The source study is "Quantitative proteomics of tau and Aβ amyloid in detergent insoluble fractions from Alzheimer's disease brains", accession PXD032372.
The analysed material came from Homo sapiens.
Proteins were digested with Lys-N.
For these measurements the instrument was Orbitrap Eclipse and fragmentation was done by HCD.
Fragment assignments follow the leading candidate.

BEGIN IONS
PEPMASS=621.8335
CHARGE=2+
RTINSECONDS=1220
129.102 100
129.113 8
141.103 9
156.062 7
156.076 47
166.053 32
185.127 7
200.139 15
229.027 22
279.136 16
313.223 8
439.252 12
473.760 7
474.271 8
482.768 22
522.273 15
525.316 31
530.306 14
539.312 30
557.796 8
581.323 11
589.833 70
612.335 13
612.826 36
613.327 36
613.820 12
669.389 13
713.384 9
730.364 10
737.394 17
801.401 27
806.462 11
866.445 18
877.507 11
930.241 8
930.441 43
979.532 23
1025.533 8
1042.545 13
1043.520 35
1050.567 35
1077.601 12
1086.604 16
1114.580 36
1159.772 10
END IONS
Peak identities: y(1) +M(+15.99) at 166.053, y(2) +L at 279.136, y(6) at 730.364, y(7) +A at 801.401, y(8) +E at 930.441, y(9) +I at 1043.520, y(9)²⁺ at 522.273, y(10) +A at 1114.580, y(10)²⁺ at 557.796, b(2) +KA at 200.139, b(3) +I at 313.223, b(7) at 806.462, b(8) +A at 877.507, b(8)²⁺ at 439.252, b(9)²⁺ +S at 482.768, b(10) +L at 1077.601, b(10)²⁺ at 539.312, y(8)-CH4SO at 866.445, y(9)-CH4SO at 979.532, y(9)-H2O at 1025.533, y(10)-CH4SO at 1050.567, b(9)-H2O²⁺ at 473.760, b(10)-H2O²⁺ at 530.306, parent-CH4SO²⁺ at 589.833, parent-H2O²⁺ at 612.826, parent-NH3²⁺ at 613.327, internal AI at 185.127, Imm-R at 129.113
Match: KAIEARHASLM(+15.99) (confidence 0.99)
Mods: oxidation on M11
Formula: C52H91N17O16S
Precursor error: -2.1 ppm
Cleavages seen: 9 of 10
Protein's organism: Homo sapiens
Observed mass: 1241.652 Da
Residues the ladder does not order: R6-H7